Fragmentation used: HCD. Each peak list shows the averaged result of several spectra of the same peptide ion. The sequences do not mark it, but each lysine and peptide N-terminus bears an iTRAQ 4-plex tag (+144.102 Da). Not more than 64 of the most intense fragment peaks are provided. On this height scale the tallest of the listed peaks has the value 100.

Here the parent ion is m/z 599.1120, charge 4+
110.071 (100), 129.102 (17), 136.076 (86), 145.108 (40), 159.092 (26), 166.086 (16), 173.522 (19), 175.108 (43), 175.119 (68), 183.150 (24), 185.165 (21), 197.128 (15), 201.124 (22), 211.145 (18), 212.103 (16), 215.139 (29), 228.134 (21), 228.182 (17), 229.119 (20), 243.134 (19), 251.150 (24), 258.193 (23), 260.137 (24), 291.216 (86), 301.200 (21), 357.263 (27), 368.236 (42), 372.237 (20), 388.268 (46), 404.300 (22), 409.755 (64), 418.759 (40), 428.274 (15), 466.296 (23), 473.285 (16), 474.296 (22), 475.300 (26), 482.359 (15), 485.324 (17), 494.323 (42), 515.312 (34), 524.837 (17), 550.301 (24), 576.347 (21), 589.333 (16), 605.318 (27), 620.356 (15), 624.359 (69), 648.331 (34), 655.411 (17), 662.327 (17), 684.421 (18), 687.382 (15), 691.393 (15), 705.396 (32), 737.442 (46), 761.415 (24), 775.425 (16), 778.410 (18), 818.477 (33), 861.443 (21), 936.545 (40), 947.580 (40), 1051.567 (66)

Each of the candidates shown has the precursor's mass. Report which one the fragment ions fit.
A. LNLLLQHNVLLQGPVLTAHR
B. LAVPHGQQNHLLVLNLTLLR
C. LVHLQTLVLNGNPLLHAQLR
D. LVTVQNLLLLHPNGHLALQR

Select C (LVHLQTLVLNGNPLLHAQLR).

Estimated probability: 0.99
Marked peaks:
immonium H: 110.071
whole tag: 145.108
y1: 175.119
b1: 258.193
b2: 357.263
b5²⁺: 368.236
b6-H2O²⁺: 409.755
b6²⁺: 418.759
b7-H2O²⁺: 466.296
y8²⁺: 474.296
b7²⁺: 475.300
b3: 494.323
b8²⁺: 524.837
y5: 624.359
y6: 737.442
y8: 947.580